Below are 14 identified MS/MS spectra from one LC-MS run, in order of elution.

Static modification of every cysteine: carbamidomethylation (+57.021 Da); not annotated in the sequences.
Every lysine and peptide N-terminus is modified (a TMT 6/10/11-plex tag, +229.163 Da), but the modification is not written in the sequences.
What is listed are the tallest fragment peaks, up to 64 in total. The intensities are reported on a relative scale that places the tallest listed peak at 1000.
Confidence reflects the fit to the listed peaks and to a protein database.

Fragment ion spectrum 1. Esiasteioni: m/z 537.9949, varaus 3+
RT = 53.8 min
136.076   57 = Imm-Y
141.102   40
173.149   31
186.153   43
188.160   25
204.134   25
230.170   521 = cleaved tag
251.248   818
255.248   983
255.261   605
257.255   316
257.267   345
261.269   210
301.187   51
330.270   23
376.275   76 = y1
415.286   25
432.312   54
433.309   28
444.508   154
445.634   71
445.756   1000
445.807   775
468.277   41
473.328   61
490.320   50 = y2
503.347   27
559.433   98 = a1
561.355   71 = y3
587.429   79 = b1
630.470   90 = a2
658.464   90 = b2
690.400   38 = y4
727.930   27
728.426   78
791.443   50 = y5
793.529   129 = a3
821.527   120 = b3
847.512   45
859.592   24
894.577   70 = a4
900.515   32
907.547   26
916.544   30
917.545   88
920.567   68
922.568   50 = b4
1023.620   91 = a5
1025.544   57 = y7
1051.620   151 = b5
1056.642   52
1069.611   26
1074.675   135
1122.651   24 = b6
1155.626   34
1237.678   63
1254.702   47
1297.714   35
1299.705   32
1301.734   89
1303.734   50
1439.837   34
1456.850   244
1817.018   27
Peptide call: KAYTEANK (90%)
Modified residues: only the fixed ones; Molecular formula: C64[13C]12H125N14[15N]3O20; Monoisotopic mass: 1610.9600 Da; Explained intensity: 21%; Precursor neutral mass: 1610.963 Da

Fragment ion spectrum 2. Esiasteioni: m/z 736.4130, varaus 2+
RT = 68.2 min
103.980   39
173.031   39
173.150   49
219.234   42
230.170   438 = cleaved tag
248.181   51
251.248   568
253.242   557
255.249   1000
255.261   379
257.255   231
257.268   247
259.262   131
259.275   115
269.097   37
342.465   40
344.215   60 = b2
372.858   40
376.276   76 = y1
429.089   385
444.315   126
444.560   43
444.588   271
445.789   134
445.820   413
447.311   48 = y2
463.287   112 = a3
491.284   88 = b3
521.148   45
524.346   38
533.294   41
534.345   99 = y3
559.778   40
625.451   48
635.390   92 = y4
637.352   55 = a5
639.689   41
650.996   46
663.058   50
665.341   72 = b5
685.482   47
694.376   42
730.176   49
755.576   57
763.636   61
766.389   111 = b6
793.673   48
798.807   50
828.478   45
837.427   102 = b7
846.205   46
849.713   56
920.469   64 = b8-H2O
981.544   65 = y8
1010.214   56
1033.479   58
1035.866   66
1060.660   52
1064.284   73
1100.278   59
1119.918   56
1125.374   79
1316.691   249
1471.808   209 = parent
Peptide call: GGFSSTATSAK (90%)
Modified residues: only the fixed ones; Molecular formula: C58[13C]8H108N14[15N]2O21; Monoisotopic mass: 1470.8084 Da; Explained intensity: 21%; From protein: Mitochondrial antiviral-signaling protein (A0A3Q2DAV2); Taxon: Cyprinodon variegatus; Precursor neutral mass: 1470.811 Da

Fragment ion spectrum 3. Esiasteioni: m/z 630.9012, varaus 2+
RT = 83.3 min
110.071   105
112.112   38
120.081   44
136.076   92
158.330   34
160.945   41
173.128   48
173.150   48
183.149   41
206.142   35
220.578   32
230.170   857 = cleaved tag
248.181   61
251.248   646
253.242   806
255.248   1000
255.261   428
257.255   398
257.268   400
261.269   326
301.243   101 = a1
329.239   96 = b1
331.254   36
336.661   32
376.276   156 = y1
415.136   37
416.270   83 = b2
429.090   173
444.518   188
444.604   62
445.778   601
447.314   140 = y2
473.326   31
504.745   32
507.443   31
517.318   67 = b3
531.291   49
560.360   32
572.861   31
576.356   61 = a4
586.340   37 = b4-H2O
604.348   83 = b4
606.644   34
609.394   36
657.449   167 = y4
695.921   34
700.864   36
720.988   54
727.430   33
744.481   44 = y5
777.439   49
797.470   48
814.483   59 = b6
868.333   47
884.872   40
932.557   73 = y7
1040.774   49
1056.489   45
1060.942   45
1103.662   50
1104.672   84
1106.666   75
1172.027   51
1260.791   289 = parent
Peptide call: VSTSPLAK (90%)
Modified residues: only the fixed ones; Molecular formula: C51[13C]8H103N11[15N]2O16; Monoisotopic mass: 1259.7855 Da; Explained intensity: 25%; Precursor neutral mass: 1259.788 Da

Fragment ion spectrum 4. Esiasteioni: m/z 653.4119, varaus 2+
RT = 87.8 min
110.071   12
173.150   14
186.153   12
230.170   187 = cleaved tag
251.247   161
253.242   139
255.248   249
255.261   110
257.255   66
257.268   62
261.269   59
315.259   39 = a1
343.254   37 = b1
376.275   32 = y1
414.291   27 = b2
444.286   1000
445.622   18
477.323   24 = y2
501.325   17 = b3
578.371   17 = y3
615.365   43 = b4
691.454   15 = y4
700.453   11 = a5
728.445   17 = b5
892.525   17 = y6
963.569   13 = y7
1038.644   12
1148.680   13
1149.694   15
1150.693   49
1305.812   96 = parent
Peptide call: LASNLTTK (90%)
Modified residues: only the fixed ones; Molecular formula: C52[13C]8H106N12[15N]2O17; Monoisotopic mass: 1304.8069 Da; Explained intensity: 23%; From protein: Ubiquinol-cytochrome c reductase core protein 2b (A0A3Q2DA38); Taxon: Cyprinodon variegatus; Precursor neutral mass: 1304.809 Da

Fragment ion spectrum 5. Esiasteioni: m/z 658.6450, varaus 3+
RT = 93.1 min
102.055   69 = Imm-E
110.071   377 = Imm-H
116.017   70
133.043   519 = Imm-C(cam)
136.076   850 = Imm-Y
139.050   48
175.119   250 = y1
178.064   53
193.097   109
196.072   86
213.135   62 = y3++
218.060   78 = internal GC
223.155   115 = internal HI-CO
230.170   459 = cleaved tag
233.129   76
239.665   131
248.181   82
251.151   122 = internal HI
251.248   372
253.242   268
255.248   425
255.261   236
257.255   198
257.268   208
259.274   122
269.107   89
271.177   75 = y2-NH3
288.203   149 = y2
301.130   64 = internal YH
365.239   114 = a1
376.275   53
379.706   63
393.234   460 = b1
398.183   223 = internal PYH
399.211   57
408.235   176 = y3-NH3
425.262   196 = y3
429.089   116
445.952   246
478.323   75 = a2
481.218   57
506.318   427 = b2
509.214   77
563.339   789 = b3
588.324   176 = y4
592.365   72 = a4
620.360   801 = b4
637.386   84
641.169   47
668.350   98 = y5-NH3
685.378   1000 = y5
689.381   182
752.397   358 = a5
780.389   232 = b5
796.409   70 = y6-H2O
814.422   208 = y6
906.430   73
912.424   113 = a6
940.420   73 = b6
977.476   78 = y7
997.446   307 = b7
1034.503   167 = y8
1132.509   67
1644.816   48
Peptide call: YIGGCCGYEPYHIR (99%)
Modified residues: only the fixed ones; Molecular formula: C85[13C]4H129N22[15N]O24S2; Monoisotopic mass: 1972.9127 Da; Explained intensity: 72%; Precursor neutral mass: 1972.913 Da

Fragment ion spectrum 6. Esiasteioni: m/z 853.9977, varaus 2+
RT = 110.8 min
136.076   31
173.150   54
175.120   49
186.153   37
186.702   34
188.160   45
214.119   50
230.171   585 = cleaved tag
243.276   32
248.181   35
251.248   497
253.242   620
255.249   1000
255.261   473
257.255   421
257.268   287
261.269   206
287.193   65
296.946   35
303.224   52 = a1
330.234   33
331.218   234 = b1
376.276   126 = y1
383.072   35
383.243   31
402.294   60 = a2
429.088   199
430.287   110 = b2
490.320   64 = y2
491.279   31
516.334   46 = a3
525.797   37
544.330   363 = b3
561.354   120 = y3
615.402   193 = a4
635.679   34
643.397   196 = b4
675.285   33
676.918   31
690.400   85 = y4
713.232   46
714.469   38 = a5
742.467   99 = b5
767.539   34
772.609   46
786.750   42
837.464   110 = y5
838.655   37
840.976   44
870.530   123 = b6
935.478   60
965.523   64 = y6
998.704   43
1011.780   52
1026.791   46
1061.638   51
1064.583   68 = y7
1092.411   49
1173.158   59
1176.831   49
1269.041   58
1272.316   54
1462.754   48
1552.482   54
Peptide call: TVNVVQFEANK (99%)
Modified residues: only the fixed ones; Molecular formula: C71[13C]8H129N17[15N]2O22; Monoisotopic mass: 1705.9769 Da; Explained intensity: 34%; From protein: Glycine--tRNA ligase (A0A3Q2CK21); Taxon: Cyprinodon variegatus; Precursor neutral mass: 1705.981 Da

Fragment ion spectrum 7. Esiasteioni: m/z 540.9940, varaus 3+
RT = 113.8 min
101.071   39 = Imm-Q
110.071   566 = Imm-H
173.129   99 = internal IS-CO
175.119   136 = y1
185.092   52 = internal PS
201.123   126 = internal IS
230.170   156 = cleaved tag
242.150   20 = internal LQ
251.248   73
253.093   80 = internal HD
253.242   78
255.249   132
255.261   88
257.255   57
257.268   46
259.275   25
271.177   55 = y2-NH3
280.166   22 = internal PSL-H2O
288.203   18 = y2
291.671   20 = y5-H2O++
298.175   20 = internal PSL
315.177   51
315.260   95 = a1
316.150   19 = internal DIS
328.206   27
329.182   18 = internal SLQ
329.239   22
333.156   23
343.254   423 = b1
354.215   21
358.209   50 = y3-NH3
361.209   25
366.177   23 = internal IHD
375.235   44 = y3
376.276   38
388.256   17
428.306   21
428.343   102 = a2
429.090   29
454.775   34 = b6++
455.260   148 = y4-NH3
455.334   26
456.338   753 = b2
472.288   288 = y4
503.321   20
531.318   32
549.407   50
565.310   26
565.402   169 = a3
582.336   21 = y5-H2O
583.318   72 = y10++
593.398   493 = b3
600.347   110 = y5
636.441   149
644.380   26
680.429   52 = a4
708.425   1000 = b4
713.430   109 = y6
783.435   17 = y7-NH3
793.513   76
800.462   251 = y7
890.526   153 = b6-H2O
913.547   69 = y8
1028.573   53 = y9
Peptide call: LIHDISLQPSLR (99%)
Modified residues: only the fixed ones; Molecular formula: C70[13C]4H126N19[15N]O20; Monoisotopic mass: 1619.9562 Da; Explained intensity: 84%; From protein: Indoleamine 2,3-dioxygenase 1 (A0A3Q2CRU4); Taxon: Cyprinodon variegatus; Precursor neutral mass: 1619.960 Da

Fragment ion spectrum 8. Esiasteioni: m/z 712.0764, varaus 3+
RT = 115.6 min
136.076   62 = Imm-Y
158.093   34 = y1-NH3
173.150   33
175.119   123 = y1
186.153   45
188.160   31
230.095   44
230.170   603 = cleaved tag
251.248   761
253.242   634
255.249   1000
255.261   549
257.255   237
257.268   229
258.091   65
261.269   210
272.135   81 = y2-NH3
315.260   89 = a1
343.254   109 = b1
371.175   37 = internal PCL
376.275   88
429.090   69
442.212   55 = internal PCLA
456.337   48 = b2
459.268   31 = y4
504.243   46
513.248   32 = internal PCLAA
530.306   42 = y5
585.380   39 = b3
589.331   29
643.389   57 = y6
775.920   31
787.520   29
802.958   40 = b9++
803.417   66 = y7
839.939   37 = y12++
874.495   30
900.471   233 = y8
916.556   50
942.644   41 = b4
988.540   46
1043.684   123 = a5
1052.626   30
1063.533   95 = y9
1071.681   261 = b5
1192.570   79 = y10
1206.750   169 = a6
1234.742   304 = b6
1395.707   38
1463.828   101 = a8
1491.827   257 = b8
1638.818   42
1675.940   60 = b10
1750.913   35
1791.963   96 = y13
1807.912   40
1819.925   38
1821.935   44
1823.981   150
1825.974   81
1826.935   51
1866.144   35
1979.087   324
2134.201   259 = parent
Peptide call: ILEKEYPCLAAVNR (99%)
Modified residues: only the fixed ones; Molecular formula: C90[13C]8H162N22[15N]2O26S; Monoisotopic mass: 2133.2022 Da; Explained intensity: 41%; Precursor neutral mass: 2133.207 Da

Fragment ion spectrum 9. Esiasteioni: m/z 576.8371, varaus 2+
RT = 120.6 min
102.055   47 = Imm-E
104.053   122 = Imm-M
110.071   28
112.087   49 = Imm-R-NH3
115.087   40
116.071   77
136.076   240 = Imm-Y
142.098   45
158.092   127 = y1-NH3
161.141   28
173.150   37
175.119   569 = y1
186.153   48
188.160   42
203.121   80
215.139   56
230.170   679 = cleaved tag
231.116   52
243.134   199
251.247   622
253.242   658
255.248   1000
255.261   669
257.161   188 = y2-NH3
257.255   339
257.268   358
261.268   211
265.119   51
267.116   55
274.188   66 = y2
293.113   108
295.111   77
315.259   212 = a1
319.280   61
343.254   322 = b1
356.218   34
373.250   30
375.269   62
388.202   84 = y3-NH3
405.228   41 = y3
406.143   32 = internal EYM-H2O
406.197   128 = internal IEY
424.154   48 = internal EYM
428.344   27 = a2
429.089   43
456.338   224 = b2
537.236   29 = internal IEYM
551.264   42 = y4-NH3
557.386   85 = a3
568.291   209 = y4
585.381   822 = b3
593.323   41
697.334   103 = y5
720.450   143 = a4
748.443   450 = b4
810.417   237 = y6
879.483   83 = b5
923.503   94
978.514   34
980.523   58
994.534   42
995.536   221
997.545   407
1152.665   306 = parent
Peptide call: IIEYMVR (99%)
Modified residues: only the fixed ones; Molecular formula: C50[13C]4H90N11[15N]O13S; Monoisotopic mass: 1151.6576 Da; Explained intensity: 49%; From protein: Formimidoyltransferase-cyclodeaminase (A0A3Q2GP33); Taxon: Cyprinodon variegatus; Precursor neutral mass: 1151.660 Da

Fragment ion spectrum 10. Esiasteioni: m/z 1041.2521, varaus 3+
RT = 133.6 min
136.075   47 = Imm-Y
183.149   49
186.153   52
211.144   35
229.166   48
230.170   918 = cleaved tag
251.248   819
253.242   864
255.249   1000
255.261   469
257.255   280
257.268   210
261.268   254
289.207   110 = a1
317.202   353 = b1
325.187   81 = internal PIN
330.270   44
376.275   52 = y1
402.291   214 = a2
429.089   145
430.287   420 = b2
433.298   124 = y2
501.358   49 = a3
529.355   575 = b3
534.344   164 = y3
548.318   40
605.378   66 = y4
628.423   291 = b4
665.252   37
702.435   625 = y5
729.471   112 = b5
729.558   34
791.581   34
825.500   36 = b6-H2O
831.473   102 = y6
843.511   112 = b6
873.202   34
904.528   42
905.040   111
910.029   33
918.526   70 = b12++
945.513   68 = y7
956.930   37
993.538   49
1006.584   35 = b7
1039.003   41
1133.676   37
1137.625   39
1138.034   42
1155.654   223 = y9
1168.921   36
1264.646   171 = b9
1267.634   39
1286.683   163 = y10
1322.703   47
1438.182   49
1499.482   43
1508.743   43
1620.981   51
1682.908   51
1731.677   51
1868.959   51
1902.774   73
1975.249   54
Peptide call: SIVVTNYEETIKMPINEPATGK (99%)
Modified residues: only the fixed ones; Molecular formula: C131[13C]12H236N29[15N]3O42S; Monoisotopic mass: 3120.7349 Da; Explained intensity: 49%; Precursor neutral mass: 3120.734 Da

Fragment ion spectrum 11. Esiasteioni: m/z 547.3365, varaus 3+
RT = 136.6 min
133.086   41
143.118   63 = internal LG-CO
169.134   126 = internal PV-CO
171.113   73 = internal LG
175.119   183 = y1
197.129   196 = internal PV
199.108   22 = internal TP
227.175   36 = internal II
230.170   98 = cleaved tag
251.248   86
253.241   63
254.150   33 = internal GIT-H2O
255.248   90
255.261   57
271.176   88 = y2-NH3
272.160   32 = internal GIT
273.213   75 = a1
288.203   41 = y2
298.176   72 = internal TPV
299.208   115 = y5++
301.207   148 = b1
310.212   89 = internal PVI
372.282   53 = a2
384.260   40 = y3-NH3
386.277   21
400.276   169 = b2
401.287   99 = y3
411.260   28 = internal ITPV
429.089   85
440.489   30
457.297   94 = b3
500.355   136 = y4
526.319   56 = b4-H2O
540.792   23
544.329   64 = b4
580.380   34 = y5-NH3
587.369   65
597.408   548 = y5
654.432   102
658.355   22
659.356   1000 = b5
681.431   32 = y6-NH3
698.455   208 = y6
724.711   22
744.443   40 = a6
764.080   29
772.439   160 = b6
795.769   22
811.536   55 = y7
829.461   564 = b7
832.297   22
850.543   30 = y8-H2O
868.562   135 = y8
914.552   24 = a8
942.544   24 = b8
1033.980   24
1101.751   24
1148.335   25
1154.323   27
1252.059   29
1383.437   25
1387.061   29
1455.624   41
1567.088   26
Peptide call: AVGSDLGITPVIIR (99%)
Modified residues: only the fixed ones; Molecular formula: C71[13C]4H131N18[15N]O21; Monoisotopic mass: 1638.9871 Da; Explained intensity: 83%; From protein: Aminopeptidase like 1 (A0A3Q2DV42); Taxon: Cyprinodon variegatus; Precursor neutral mass: 1638.988 Da

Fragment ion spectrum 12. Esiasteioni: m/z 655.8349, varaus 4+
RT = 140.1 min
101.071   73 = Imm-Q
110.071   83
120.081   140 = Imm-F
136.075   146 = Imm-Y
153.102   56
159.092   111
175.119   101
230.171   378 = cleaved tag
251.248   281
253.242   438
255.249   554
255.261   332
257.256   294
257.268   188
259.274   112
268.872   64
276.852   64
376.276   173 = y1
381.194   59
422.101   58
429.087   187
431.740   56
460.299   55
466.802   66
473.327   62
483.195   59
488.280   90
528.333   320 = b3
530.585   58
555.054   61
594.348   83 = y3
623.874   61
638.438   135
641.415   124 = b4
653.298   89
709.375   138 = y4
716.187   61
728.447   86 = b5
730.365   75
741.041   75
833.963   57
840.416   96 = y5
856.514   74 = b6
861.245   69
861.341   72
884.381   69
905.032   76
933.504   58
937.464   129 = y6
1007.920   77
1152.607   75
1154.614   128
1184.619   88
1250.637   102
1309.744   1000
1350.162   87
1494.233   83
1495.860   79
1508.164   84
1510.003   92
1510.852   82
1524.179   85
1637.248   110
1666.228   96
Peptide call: AINISQQSTSYGGFPMDSMK (90%)
Modified residues: only the fixed ones; Molecular formula: C108[13C]8H184N26[15N]2O36S2; Monoisotopic mass: 2619.3079 Da; Explained intensity: 23%; From protein: Keratin 8 (A0A3Q2DAH1); Taxon: Cyprinodon variegatus; Precursor neutral mass: 2619.310 Da

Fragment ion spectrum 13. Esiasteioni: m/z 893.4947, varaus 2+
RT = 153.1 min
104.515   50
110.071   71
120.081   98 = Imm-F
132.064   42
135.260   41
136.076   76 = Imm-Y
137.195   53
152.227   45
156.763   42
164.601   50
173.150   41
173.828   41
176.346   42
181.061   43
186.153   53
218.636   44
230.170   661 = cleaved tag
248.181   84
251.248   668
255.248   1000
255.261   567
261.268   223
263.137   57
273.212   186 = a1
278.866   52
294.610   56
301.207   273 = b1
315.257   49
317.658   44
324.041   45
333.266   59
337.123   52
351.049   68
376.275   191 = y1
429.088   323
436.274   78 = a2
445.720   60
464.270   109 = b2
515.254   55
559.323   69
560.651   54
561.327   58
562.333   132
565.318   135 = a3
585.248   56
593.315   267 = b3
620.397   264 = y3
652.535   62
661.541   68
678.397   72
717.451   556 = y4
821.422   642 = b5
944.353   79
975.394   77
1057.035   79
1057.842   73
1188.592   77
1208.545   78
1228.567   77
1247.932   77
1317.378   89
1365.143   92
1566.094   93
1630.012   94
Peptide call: AYEIDFTPPFK (99%)
Modified residues: only the fixed ones; Molecular formula: C81[13C]8H130N14[15N]2O22; Monoisotopic mass: 1784.9755 Da; Explained intensity: 38%; Precursor neutral mass: 1784.975 Da

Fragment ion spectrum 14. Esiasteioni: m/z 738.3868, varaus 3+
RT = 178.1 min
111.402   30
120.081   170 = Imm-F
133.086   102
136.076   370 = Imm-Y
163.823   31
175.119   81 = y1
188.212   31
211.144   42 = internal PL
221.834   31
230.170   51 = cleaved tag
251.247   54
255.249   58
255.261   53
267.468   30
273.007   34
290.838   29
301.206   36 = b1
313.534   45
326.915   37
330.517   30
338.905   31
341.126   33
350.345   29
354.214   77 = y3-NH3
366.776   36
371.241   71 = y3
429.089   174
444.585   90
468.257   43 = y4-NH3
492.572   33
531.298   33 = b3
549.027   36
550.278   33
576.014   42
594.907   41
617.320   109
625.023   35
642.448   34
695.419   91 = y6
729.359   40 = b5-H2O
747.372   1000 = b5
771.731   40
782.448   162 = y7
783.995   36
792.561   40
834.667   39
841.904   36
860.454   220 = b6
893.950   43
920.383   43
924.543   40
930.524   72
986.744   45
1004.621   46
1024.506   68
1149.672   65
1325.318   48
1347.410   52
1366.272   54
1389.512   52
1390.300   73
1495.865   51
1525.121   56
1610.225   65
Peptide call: ATETDIYNFFSPLNPVR (99%)
Modified residues: only the fixed ones; Molecular formula: C99[13C]4H154N23[15N]O30; Monoisotopic mass: 2212.1367 Da; Explained intensity: 51%; From protein: Heterogeneous nuclear ribonucleoprotein H1 (A0A3Q2D067); Taxon: Cyprinodon variegatus; Precursor neutral mass: 2212.139 Da

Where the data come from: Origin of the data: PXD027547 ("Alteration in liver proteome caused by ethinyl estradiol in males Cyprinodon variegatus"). Species of origin: Cyprinodon variegatus. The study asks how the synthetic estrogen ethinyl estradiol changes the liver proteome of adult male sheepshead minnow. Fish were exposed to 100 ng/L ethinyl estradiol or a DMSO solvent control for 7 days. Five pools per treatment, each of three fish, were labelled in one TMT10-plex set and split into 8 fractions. Sample conditions: run type: fraction series; material: liver; sex: male; TMT mix: 5 ethinyl estradiol 100 ng/L pools and 5 solvent control (DMSO) pools; time: 7 days exposure. Proteins were digested with trypsin. The mass spectrometer used for acquisition was LTQ Orbitrap Elite.